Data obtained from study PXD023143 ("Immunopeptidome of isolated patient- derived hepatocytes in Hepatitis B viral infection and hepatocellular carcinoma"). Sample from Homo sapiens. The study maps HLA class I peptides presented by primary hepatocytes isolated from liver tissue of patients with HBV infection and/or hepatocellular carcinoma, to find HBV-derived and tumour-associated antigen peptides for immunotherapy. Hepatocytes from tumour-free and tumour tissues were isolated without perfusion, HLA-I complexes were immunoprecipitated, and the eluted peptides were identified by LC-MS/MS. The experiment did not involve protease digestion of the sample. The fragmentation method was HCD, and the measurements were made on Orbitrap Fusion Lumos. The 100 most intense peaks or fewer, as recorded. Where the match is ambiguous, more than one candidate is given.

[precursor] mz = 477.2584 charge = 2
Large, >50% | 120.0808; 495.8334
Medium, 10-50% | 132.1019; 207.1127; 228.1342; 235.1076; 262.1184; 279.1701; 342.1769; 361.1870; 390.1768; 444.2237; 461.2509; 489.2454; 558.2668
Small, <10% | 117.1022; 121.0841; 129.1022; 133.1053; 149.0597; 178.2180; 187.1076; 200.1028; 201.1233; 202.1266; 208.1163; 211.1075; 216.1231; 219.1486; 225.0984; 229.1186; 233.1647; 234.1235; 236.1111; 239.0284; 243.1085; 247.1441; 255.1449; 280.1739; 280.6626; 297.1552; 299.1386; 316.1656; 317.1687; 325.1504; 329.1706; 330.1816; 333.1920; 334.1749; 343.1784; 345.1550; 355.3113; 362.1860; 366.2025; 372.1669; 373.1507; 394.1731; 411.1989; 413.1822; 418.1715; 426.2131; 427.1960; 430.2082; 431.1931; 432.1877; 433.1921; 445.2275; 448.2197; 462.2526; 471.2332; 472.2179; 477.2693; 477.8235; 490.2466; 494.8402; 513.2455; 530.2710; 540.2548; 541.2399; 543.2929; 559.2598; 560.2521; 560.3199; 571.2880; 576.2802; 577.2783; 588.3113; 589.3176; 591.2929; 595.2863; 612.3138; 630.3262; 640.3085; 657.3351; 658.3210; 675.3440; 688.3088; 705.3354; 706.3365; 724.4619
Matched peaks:
mz,ion
120.0808,Imm-F
132.1019,y1
279.1701,y2
489.2454,b4
342.1769,b3
228.1342,b2
461.2509,a4
361.1870,int. NFV
390.1768,int. QNF
657.3351,b6-H2O
316.1656,int. FVS-H2O
472.2179,b4-NH3
490.2466,b4 13C
121.0841,Imm-F 13C
211.1075,b2-NH3
343.1784,b3 13C
658.3210,b6-NH3
448.2197,int. NFVS
334.1749,int. FVS
588.3113,b5
471.2332,b4-H2O
675.3440,b6
462.2526,a4 13C
280.1739,y2 13C
571.2880,b5-NH3
366.2025,y3
133.1053,y1 13C
325.1504,b3-NH3
589.3176,b5 13C
560.3199,a5
317.1687,int. FVS-H2O 13C
Best candidate: VQNFVSFI
Probability: 0.99
Modifications: none; Elemental formula: C46H68N10O12; Calculated monoisotopic mass: 952.5018 Da; Error: +0.4 ppm; Explained intensity: 47%; Backbone bonds with an ion: 6 of 7; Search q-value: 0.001; Source protein: Enoyl-CoA delta isomerase 1, mitochondrial (ECI1, P42126); Observed mass: 952.502 Da; Residues whose order the peaks leave open: V1-Q2